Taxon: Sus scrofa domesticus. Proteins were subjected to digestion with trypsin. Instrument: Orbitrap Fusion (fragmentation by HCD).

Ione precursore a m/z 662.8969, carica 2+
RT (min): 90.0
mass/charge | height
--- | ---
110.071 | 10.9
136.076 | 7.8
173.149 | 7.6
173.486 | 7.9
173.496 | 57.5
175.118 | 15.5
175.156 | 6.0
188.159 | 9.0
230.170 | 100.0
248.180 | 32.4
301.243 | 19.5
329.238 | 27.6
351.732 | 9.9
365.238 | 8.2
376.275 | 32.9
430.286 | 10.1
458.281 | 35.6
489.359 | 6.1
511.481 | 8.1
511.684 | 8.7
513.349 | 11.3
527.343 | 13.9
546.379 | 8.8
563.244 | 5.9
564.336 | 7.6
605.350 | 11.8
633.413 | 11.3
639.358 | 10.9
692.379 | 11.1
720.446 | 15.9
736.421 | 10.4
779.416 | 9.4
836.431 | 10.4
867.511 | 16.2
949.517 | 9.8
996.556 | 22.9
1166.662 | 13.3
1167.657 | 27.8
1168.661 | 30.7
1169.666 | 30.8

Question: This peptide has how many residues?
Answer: Residues: 8.

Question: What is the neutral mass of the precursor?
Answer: Neutral mass = 2 × (m/z − 1.00728) = 1323.779 Da.

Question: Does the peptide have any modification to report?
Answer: Modified: yes (a TMT 6/10/11-plex tag on the N-terminus and a TMT 6/10/11-plex tag on K8).

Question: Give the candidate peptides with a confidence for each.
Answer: (tmt)-VEFSSGLK(tmt) - 99%

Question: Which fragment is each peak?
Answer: 376.275: y1; 489.359: y2; 546.379: y3; 633.413: y4; 720.446: y5; 867.511: y6; 996.556: y7; 329.238: b1; 458.281: b2; 605.350: b3; 692.379: b4; 779.416: b5; 836.431: b6; 949.517: b7; 301.243: a1; 430.286: a2; 230.170: cleaved tag

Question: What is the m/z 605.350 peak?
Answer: m/z 605.350 is identified as b3, representing the first 3 residues (VEF), charge 1+.

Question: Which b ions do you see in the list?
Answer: b1, b2, b3, b4, b5, b6 and b7.